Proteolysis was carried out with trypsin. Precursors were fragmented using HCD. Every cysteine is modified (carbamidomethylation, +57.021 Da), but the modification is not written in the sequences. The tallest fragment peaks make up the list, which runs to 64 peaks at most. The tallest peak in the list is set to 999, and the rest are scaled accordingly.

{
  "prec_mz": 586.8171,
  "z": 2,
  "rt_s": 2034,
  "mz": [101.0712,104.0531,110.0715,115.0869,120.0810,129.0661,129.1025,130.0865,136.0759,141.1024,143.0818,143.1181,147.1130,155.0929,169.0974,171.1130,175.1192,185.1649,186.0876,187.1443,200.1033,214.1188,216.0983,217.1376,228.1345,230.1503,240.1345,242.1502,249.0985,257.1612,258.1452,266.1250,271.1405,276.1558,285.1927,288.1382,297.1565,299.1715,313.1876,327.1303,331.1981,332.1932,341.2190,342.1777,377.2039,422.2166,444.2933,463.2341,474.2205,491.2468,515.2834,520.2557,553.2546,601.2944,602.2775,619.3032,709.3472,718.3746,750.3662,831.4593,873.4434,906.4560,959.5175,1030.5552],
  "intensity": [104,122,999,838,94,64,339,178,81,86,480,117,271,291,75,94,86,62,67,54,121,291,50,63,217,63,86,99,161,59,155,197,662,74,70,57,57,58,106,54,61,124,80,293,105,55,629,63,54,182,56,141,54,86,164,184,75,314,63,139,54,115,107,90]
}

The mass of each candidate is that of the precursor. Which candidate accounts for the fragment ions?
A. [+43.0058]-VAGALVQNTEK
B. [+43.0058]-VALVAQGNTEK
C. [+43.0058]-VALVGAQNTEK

Option A. Ion types: b and y; matched: 13 for A, 8 for B and 9 for C.

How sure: confident
Peak annotations: 101.0712 -> imm. Q, 115.0869 -> a1, 129.0661 -> internal-AG, 129.1025 -> y1-H2O, 130.0865 -> y1-NH3, 143.0818 -> b1, 147.1130 -> y1, 200.1033 -> internal-AGA, 214.1188 -> b2, 216.0983 -> internal-NT, 228.1345 -> internal-VQ, 242.1502 -> internal-GAL, 258.1452 -> y2-H2O, 271.1405 -> b3, 276.1558 -> y2, 313.1876 -> internal-AGAL, 341.2190 -> internal-LVQ, 342.1777 -> b4, 377.2039 -> y3, 474.2205 -> y4-NH3, 491.2468 -> y4, 601.2944 -> y5-H2O, 602.2775 -> y5-NH3, 619.3032 -> y5, 718.3746 -> y6, 831.4593 -> y7, 959.5175 -> y9, 1030.5552 -> y10